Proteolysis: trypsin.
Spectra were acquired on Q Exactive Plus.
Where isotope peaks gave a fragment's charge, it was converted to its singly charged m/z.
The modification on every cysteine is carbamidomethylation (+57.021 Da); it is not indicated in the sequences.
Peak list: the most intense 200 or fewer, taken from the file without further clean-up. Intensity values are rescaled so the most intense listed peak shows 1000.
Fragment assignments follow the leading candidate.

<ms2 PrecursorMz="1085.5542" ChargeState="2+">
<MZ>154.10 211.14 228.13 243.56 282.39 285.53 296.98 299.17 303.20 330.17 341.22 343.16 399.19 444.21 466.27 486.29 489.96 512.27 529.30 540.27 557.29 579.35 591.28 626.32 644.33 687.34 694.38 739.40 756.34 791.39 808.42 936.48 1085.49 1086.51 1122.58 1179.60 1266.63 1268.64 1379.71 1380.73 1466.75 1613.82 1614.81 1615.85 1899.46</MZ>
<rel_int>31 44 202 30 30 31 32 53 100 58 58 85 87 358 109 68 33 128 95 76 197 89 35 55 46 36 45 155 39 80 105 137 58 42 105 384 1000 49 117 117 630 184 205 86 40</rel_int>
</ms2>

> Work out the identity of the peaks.
303.20  y3
466.27  y4
579.35  y5
694.38  y6
808.42  y7
936.48  y8
1122.58  y10
1179.60  y11
1266.63  y12
1379.71  y13
1466.75  y14
1613.82  y15
330.17  b3
444.21  b4
557.29  b5
791.39  b7
540.27  b5-NH3
687.34  b6-NH3
529.30  a5
228.13  internal IN
341.22  internal INL
343.16  internal DIN
1380.73  y13 iso1

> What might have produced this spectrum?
{"TDINLFSISGSVQNDLYGVK": "secure, 99%"}

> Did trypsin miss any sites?
None were missed.

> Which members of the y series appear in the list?
y3, y4, y5, y6, y7, y8, y10, y11, y12, y13, y14 and y15.

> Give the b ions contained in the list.
b3, b4, b5 and b7.